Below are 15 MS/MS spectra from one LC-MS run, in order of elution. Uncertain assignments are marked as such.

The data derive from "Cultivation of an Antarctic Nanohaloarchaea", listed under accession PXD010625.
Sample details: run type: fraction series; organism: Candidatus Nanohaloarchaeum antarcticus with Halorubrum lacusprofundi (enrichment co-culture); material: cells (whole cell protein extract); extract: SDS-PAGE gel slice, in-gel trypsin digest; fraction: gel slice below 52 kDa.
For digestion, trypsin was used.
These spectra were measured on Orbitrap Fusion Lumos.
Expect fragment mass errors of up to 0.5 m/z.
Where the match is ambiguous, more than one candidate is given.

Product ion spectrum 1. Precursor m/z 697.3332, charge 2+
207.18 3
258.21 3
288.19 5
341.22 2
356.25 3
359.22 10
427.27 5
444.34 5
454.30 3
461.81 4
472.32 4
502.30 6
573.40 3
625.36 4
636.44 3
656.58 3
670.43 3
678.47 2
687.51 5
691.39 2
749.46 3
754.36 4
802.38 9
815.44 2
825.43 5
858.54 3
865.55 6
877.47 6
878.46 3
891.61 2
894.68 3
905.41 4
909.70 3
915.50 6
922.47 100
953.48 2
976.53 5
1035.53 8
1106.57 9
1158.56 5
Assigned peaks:
| m/z | ion |
|---|---|
| 625.36 | y4 |
| 754.36 | y5 +E |
| 825.43 | y6 +A |
| 922.47 | y7 +P |
| 461.81 | y7(2+) |
| 1035.53 | y8 +L |
| 1106.57 | y9 +A |
| 288.19 | b3 +TGE |
| 359.22 | b4 +A |
| 472.32 | b5 +L |
| 905.41 | y7-NH3 |
| 341.22 | b4-H2O |
| 454.30 | b5-H2O |
| 444.34 | a5 |
ID: TGEALPAETYE[Carbamidomethyl]R
Est. probability: 0.60
Lower-ranked matches: TGEALPAE[Carbamidomethyl]TYER 0.10

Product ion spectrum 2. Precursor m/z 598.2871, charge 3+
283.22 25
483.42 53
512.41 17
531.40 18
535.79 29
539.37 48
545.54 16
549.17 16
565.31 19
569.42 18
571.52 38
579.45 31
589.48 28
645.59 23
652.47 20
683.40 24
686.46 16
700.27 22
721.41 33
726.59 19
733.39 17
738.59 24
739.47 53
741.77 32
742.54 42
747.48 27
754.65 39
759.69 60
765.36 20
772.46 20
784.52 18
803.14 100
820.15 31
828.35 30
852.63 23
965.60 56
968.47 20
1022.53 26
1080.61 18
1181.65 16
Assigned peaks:
| m/z | ion |
|---|---|
| 539.37 | y5 |
| 652.47 | y6 +L |
| 739.47 | y7 +S |
| 965.60 | y9 +PE |
| 483.42 | y9(2+) |
| 569.42 | y10(2+) +D[Carbamidomethyl] |
| 741.77 | y13(2+) +DET |
| 820.15 | y15(2+) +GV |
| 579.45 | y16(3+) +P |
| 828.35 | b8 |
| 571.52 | b11(2+) +PES |
| 283.22 | a4 |
ID: GPGVDETD[Carbamidomethyl]PESLGHAVR
Est. probability: 0.45
Lower-ranked matches: GPGVDE[Carbamidomethyl]TDPESLGHAVR 0.25

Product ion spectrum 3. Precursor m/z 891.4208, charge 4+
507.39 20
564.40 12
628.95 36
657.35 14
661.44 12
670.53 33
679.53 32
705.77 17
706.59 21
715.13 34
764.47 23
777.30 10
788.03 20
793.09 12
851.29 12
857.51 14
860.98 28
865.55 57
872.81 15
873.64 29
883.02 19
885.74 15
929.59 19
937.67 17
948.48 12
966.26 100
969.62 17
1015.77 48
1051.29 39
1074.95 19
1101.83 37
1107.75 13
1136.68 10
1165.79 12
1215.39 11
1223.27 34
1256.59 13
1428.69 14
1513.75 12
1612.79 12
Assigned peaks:
| m/z | ion |
|---|---|
| 788.03 | y15(2+) |
| 872.81 | y17(2+) +GI |
| 937.67 | y18(2+) +E |
| 966.26 | y19(2+) +G |
| 1015.77 | y20(2+) +V |
| 1051.29 | y21(2+) +A |
| 1101.83 | y22(2+) +T |
| 1223.27 | y24(2+) +NE |
| 929.59 | b17-H2O(2+) |
| 1107.75 | b21-H2O(2+) |
ID: H[Carbamidomethyl]VDTAQMYDNETAVGEGIATADVDRDDVVVATK
Est. probability: 0.10
Lower-ranked matches: [Carbamidomethyl]-HVDTAQMYDNETAVGEGIATADVDRDDVVVATK 0.05; HVDTAQM[Carbamidomethyl]YDNETAVGEGIATADVDRDDVVVATK 0.05; HVDTAQMYD[Carbamidomethyl]NETAVGEGIATADVDRDDVVVATK 0.05

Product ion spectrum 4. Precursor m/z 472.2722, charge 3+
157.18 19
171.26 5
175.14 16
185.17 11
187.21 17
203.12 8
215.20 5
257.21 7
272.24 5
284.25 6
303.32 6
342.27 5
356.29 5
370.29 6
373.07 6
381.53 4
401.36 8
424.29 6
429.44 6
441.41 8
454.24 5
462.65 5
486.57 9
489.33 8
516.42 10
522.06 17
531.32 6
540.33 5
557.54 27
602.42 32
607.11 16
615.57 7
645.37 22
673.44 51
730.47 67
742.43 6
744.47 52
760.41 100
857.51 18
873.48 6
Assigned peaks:
| m/z | ion |
|---|---|
| 175.14 | y1 +R |
| 303.32 | y2 +K |
| 602.42 | y5 +GLQ[Deamidated] |
| 673.44 | y6 +A |
| 744.47 | y7 +A |
| 857.51 | y8 +L |
| 429.44 | y8(2+) |
| 486.57 | y9(2+) +N |
| 522.06 | y10(2+) +A |
| 557.54 | y11(2+) +A |
| 607.11 | y12(2+) +V |
| 203.12 | b2 +TT |
| 187.21 | b4(2+) +VA |
| 742.43 | b8 |
| 157.18 | y1-H2O |
| 185.17 | b2-H2O |
| 284.25 | b3-H2O |
| 540.33 | b6-H2O |
ID: TTVAANLAAGLQ[Deamidated]KR
Est. probability: 0.95
Precursor mass error: +0.6 ppm | Cleavages seen: 10 of 13 | Stretches of unproven order: G10-Q12

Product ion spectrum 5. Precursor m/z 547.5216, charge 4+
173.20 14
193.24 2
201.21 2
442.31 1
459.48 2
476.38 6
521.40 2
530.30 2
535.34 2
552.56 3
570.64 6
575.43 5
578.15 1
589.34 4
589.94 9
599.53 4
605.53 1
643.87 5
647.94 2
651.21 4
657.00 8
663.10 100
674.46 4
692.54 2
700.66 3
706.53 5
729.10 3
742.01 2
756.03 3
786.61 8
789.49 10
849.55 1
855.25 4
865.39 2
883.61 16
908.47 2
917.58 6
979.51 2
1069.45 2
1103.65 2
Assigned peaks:
| m/z | ion |
|---|---|
| 476.38 | y4 |
| 575.43 | y5 +V |
| 674.46 | y6 +V |
| 789.49 | y7 +D |
| 917.58 | y8 +K |
| 1103.65 | y9 +W |
| 552.56 | y9(2+) |
| 729.10 | y12(2+) +ESH |
| 786.61 | y13(2+) +D |
| 855.25 | y14(2+) +H |
| 883.61 | y15(2+) +G |
| 589.34 | y15(3+) |
| 643.87 | y16(3+) +Y |
| 663.10 | y17(3+) +G |
| 700.66 | y18(3+) +I |
| 173.20 | a2 |
| 657.00 | y17-H2O(3+) or y17-NH3(3+) |
ID: SIGYGHDESHWKDVVSTLR with an M+1 precursor
Est. probability: 0.99
Cleavages seen: 13 of 18 | Stretches of unproven order: E8-H10, S16-R19

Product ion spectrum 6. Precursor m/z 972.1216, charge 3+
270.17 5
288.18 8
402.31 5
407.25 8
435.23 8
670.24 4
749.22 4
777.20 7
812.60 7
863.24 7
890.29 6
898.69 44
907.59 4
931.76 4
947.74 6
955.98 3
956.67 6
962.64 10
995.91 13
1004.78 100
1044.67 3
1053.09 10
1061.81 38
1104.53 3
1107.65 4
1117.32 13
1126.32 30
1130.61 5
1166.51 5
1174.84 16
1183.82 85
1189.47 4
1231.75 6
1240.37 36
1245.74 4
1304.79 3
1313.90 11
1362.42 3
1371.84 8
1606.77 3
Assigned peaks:
| m/z | ion |
|---|---|
| 402.31 | y3 +RAR |
| 1130.61 | y11 |
| 777.20 | y15(2+) |
| 812.60 | y16(2+) +A |
| 863.24 | y17(2+) +T |
| 898.69 | y18(2+) +A |
| 1004.78 | y20(2+) +PD |
| 670.24 | y20(3+) |
| 1061.81 | y21(2+) +N |
| 1126.32 | y22(2+) +E |
| 1183.82 | y23(2+) +D |
| 1240.37 | y24(2+) +I |
| 1313.90 | y25(2+) +F |
| 288.18 | b3 +ATD |
| 435.23 | b4 +F |
| 1189.47 | b11 |
| 1606.77 | y16-NH3 |
| 1117.32 | y22-H2O(2+) |
| 1174.84 | y23-H2O(2+) |
| 1304.79 | y25-H2O(2+) |
| 270.17 | b3-H2O |
| 407.25 | a4 |
| 995.91 | y20-H2O(2+) or y20-NH3(2+) |
ID: ATDFIDENPDATAGHVESGIGMPADRAR with an M+1 precursor
Est. probability: 0.90
Cleavages seen: 12 of 27 | Stretches of unproven order: A1-D3, P9-D10, G14-E17, S18-D25, R26-R28

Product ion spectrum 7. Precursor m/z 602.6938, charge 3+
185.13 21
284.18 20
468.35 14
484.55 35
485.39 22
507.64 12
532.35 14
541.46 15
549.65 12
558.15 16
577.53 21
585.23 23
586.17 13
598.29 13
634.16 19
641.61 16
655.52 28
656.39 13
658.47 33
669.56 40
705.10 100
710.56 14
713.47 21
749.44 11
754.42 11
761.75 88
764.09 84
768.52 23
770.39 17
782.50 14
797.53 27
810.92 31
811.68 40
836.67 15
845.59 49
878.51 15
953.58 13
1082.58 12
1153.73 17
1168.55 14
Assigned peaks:
| m/z | ion |
|---|---|
| 532.35 | y5 |
| 768.52 | y7 +HV |
| 953.58 | y9 +GK |
| 1082.58 | y10 +E |
| 1153.73 | y11 +A |
| 577.53 | y11(2+) |
| 634.16 | y12(2+) +I |
| 669.56 | y13(2+) +A |
| 705.10 | y14(2+) +A |
| 761.75 | y15(2+) +L |
| 810.92 | y16(2+) +V |
| 185.13 | b2 +AL |
| 284.18 | b3 +V |
| 468.35 | b5 +LA |
| 878.51 | y8-H2O |
| 764.09 | b16-H2O(2+) |
ID: ALVLAAIAEGKHVVTANK with an M+1 precursor
Est. probability: 0.99
Cleavages seen: 10 of 17 | Stretches of unproven order: A1-L2, G10-K11, H12-V13, V14-K18

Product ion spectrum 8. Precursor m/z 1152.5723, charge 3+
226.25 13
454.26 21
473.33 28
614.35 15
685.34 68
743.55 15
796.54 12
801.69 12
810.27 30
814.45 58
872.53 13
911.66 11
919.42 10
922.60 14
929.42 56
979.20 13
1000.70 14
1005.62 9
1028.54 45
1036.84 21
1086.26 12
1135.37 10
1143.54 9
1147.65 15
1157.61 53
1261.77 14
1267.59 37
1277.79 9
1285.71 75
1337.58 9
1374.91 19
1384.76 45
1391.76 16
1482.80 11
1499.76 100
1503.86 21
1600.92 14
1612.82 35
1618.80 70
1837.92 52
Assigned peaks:
| m/z | ion |
|---|---|
| 473.33 | y4 |
| 685.34 | y6 +PD |
| 814.45 | y7 +E |
| 929.42 | y8 +D |
| 1028.54 | y9 +V |
| 1157.61 | y10 +E |
| 1285.71 | y11 +Q |
| 1384.76 | y12 +V |
| 1499.76 | y13 +D |
| 1612.82 | y14 +I |
| 1837.92 | y16 +PQ |
| 919.42 | y16(2+) |
| 1503.86 | b12 |
| 1618.80 | b13 +D |
| 922.60 | b15(2+) +PQ |
| 979.20 | b16(2+) +I |
| 1036.84 | b17(2+) +D |
| 1086.26 | b18(2+) +V |
| 1267.59 | y11-H2O |
| 1482.80 | y13-NH3 |
| 1143.54 | b9-NH3 |
| 743.55 | b12-H2O(2+) |
| 810.27 | b20(3+) or b13(2+) |
ID: VTRELEERFN[Deamidated]LDDPQIDVQEVDEPDLNAR
Est. probability: 0.90
Precursor mass error: +13.4 ppm | Cleavages seen: 12 of 28 | Stretches of unproven order: V1-D12, P14-Q15, P24-D25, L26-R29

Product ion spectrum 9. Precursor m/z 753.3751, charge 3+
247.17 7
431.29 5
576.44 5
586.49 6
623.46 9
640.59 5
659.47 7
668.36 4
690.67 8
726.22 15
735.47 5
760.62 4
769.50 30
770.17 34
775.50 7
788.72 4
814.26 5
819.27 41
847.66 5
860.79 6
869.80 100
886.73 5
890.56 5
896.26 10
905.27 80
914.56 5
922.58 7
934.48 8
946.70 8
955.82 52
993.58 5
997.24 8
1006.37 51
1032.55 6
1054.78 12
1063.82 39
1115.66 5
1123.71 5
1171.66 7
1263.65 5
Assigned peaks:
| m/z | ion |
|---|---|
| 623.46 | y5 |
| 576.44 | y10(2+) |
| 690.67 | y12(2+) +VE |
| 726.22 | y13(2+) +A |
| 769.50 | y14(2+) +S |
| 819.27 | y15(2+) +V |
| 869.80 | y16(2+) +T |
| 905.27 | y17(2+) +A |
| 955.82 | y18(2+) +T |
| 1006.37 | y19(2+) +T |
| 1063.82 | y20(2+) +D |
| 247.17 | b2 +MD |
| 934.48 | y8-NH3 |
| 1032.55 | y9-H2O |
| 1263.65 | y11-NH3 |
| 896.26 | y17-H2O(2+) |
| 997.24 | y19-H2O(2+) |
| 1054.78 | y20-H2O(2+) |
| 431.29 | b4-H2O |
ID: MDTTATVSAVETVGRDTYALR with an M+1 precursor
Est. probability: 0.99
Cleavages seen: 11 of 20 | Stretches of unproven order: V10-E11, T12-D16, T17-R21

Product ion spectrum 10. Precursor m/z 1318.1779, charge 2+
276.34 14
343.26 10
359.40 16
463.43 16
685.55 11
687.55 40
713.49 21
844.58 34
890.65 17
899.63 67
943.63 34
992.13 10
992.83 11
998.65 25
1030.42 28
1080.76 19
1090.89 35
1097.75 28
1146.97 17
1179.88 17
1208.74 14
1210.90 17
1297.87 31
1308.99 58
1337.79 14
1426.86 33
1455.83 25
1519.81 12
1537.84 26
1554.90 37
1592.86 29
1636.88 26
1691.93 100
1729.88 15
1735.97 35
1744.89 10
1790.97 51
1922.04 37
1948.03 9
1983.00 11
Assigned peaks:
| m/z | ion |
|---|---|
| 276.34 | y2 +TR |
| 890.65 | y8 |
| 1455.83 | y13 |
| 1592.86 | y14 +H |
| 1729.88 | y15 +H |
| 1983.00 | y18 +GPV |
| 992.13 | y18(2+) |
| 1146.97 | y21(2+) +LPV |
| 343.26 | b3 +NVE |
| 1179.88 | b11 |
| 1744.89 | b16 |
ID: NVELPVGPVHHFMTADLVTVSDTR with an M+1 precursor
Est. probability: 0.85
Cleavages seen: 7 of 23 | Stretches of unproven order: N1-E3, L4-V6, G7-V9, F12-D16, L17-D22, T23-R24

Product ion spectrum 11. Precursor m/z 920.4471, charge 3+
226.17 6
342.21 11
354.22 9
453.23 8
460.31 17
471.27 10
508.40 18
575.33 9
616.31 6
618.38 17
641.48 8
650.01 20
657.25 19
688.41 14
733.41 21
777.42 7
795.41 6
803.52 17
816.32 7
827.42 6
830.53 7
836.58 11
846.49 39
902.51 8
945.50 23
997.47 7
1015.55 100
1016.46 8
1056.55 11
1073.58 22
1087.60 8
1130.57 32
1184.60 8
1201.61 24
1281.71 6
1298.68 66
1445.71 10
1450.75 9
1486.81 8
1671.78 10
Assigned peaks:
| m/z | ion |
|---|---|
| 460.31 | y4 |
| 618.38 | y6 +AS |
| 733.41 | y7 +D |
| 846.49 | y8 +L |
| 945.50 | y9 +V |
| 1073.58 | y10 +Q |
| 1201.61 | y11 +Q |
| 1298.68 | y12 +P |
| 650.01 | y12(2+) |
| 1486.81 | y14 +ST |
| 830.53 | b9 |
| 1056.55 | y10-NH3 |
| 1281.71 | y12-NH3 |
ID: IAALFGAGEADDAASTPQQVLDASDVAR
Est. probability: 0.90
Precursor mass error: -7.8 ppm | Cleavages seen: 10 of 27 | Stretches of unproven order: I1-E9, A10-A14, S15-T16, A23-S24, D25-R28

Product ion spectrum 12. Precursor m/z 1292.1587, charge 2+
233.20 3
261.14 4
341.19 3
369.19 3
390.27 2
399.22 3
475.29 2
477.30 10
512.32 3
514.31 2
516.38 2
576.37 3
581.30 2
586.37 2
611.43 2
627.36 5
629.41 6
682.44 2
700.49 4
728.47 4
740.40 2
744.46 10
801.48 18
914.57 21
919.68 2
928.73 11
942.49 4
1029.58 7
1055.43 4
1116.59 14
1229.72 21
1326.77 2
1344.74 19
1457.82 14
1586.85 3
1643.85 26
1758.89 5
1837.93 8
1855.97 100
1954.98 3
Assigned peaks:
| m/z | ion |
|---|---|
| 390.27 | y4 |
| 477.30 | y5 +S |
| 576.37 | y6 +V |
| 744.46 | y8 +PA |
| 801.48 | y9 +G |
| 914.57 | y10 +L |
| 1029.58 | y11 +D |
| 1116.59 | y12 +S |
| 1229.72 | y13 +L |
| 1344.74 | y14 +D |
| 1457.82 | y15 +I |
| 1586.85 | y16 +E |
| 1643.85 | y17 +G |
| 1758.89 | y18 +D |
| 1855.97 | y19 +P |
| 928.73 | y19(2+) |
| 1954.98 | y20 +V |
| 261.14 | b2 +FL |
| 475.29 | b4 +VD |
| 728.47 | b7 +GPV |
| 1326.77 | y14-H2O |
| 1837.93 | y19-H2O |
| 919.68 | y19-H2O(2+) |
| 514.31 | b5-H2O |
| 611.43 | b6-H2O |
| 233.20 | a2 |
| 700.49 | a7 |
ID: FLVDGPVPDGEIDLSDLGPAVSASGR
Est. probability: 0.90
Precursor mass error: +6.4 ppm | Cleavages seen: 18 of 25 | Stretches of unproven order: F1-L2, V3-D4, G5-P6, P19-A20, A23-R26

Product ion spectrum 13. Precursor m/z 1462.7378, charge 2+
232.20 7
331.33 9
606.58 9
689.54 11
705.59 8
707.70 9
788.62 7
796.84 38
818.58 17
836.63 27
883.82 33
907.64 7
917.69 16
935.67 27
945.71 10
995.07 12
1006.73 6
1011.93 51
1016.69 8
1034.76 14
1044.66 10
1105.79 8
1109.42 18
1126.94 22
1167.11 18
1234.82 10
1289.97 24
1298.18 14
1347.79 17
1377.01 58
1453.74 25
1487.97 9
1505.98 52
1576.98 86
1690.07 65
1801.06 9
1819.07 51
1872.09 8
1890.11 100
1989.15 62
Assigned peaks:
| m/z | ion |
|---|---|
| 796.84 | y7 |
| 883.82 | y8 +S |
| 1011.93 | y9 +K |
| 1126.94 | y10 +D |
| 1289.97 | y11 +Y |
| 1377.01 | y12 +S |
| 1505.98 | y13 +E |
| 1576.98 | y14 +A |
| 1690.07 | y15 +L |
| 1819.07 | y16 +E |
| 1890.11 | y17 +A |
| 945.71 | y17(2+) |
| 1989.15 | y18 +V |
| 1044.66 | y19(2+) +V |
| 1109.42 | y20(2+) +E |
| 707.70 | b6 |
| 836.63 | b7 +E |
| 935.67 | b8 +V |
| 1034.76 | b9 +V |
| 1105.79 | b10 +A |
| 1234.82 | b11 +E |
| 1347.79 | b12 +L |
| 1487.97 | y13-H2O |
| 1801.06 | y16-H2O |
| 1872.09 | y17-H2O |
| 689.54 | b6-H2O |
| 818.58 | b7-H2O |
| 917.69 | b8-H2O |
| 1016.69 | b9-H2O |
| 907.64 | a8 |
| 1006.73 | a9 |
| 995.07 | y18(2+) or y9-NH3 |
ID: TEVFDDEVVAELAESYDKSPAQVILR with an M+1 precursor
Est. probability: 0.99
Cleavages seen: 14 of 25 | Stretches of unproven order: T1-D6, P20-R26

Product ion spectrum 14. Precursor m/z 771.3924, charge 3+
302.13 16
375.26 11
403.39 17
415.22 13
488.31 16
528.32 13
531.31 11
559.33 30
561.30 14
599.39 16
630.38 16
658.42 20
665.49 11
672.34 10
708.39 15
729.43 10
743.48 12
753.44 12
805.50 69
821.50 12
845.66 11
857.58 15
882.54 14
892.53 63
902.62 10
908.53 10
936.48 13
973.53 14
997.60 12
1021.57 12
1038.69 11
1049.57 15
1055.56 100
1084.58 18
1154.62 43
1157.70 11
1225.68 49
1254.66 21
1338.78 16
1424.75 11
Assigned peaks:
| m/z | ion |
|---|---|
| 561.30 | y5 |
| 708.39 | y6 +F |
| 805.50 | y7 +P |
| 403.39 | y7(2+) |
| 892.53 | y8 +S |
| 1055.56 | y9 +Y |
| 1154.62 | y10 +V |
| 1225.68 | y11 +A |
| 1338.78 | y12 +L |
| 302.13 | b3 +ADD |
| 415.22 | b4 +L |
| 528.32 | b5 +L |
| 599.39 | b6 +A |
| 753.44 | b8 +PG |
| 973.53 | b10 +GY |
| 1157.70 | b12 +LA |
ID: ADDLLAPGGYLAVYSPFVEGTR with an M+1 precursor
Est. probability: 0.99
Cleavages seen: 13 of 21 | Stretches of unproven order: A1-D3, P7-G8, G9-Y10, V18-R22

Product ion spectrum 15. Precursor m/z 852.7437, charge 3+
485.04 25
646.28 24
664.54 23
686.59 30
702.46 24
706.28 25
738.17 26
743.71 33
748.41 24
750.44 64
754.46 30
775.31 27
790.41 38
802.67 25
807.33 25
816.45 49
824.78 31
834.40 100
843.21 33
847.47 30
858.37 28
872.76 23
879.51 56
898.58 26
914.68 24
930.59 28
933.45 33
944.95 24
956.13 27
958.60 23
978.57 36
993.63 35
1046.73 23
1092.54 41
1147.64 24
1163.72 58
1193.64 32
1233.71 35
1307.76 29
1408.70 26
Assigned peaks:
| m/z | ion |
|---|---|
| 750.44 | y6 |
| 879.51 | y7 +E |
| 978.57 | y8 +V |
| 1092.54 | y9 +N |
| 1193.64 | y10 +T |
| 1307.76 | y11 +N |
| 1408.70 | y12 +T |
| 933.45 | b9 |
| 1147.64 | b11 +IT |
ID: TGMC[Carbamidomethyl]LIAGEITTNTNVEFEEVAR with an M+1 precursor
Est. probability: 0.90
Cleavages seen: 8 of 22 | Stretches of unproven order: T1-E9, I10-T11, F18-R23